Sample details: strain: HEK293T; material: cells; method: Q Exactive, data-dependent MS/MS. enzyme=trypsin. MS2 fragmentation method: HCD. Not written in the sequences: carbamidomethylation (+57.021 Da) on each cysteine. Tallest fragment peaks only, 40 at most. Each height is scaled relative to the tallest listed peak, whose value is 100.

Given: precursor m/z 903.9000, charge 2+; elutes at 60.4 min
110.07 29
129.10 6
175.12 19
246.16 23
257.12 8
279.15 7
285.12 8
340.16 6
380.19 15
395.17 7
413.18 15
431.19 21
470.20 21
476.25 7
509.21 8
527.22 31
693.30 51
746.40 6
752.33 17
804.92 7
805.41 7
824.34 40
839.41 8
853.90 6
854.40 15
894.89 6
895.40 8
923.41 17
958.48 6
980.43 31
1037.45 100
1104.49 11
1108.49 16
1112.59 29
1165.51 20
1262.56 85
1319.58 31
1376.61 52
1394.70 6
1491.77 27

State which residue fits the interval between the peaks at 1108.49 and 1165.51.
The gap comes to 57.02. The residue that fits is glycine (G), residue mass 57.02.

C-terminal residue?
Arginine (R).

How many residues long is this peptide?
The peptide is 21 residues long.

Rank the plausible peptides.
{"TSGGGAGGPGAGGVMGCTEAR": "confident, 99%"}

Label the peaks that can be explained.
175.12 (y1) | 246.16 (y2) | 285.12 (b4-H2O) | 340.16 (internal PGAGG) | 413.18 (b6-H2O) | 431.19 (b6) | 470.20 (b7-H2O) | 476.25 (y4) | 527.22 (b8-H2O) | 693.30 (y6) | 752.33 (b11-H2O) | 824.34 (y7) | 894.89 (p-H2O^2) | 923.41 (y8) | 980.43 (y9) | 1037.45 (y10) | 1108.49 (y11) | 1165.51 (y12) | 1262.56 (y13) | 1319.58 (y14) | 1376.61 (y15)

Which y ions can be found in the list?
y1, y2, y4, y6, y7, y8, y9, y10, y11, y12, y13, y14 and y15.

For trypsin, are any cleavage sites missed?
No.

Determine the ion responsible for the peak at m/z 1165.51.
m/z 1165.51 is assigned as y12, that is, the last 12 residues (GAGGVMGCTEAR), charge 1+.